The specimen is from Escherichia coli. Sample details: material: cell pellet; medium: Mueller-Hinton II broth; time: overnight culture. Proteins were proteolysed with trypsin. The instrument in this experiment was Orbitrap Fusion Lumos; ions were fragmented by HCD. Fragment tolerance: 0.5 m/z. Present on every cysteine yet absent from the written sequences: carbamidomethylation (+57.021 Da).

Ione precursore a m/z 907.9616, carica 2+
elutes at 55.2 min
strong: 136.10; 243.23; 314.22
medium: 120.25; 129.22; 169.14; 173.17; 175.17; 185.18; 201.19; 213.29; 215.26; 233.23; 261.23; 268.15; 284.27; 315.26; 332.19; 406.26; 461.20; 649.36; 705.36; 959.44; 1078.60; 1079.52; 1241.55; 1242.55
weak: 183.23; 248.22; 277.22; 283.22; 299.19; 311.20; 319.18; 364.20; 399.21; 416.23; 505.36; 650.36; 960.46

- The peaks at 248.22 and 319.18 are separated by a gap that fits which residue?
  Observed 70.96, residue mass 71.04, matched to alanine (A).

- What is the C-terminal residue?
  Lysine [K].

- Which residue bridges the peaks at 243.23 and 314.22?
  It works out to 70.99, which fits alanine (A) (residue mass 71.04).

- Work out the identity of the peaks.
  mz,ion
248.22,y2
319.18,y3
406.26,y4
505.36,y5
649.36,y7
1078.60,y12
1241.55,y13
243.23,b2
314.22,b3
129.22,y1-H2O
215.26,a2
399.21,a4
120.25,immonium F
136.10,immonium Y
650.36,y7 isotope
1079.52,y12 isotope
1242.55,y13 isotope

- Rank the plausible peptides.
  1) LEALFYGLGSDGSVSATK, 0.99

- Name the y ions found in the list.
  y2, y3, y4, y5, y7, y12 and y13.

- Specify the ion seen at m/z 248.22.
  At m/z 248.22: y2, corresponding to the last 2 residues (TK), charge 1+.

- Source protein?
  Probable pyruvate-flavodoxin oxidoreductase (ydbK, P52647), residues 418 to 435.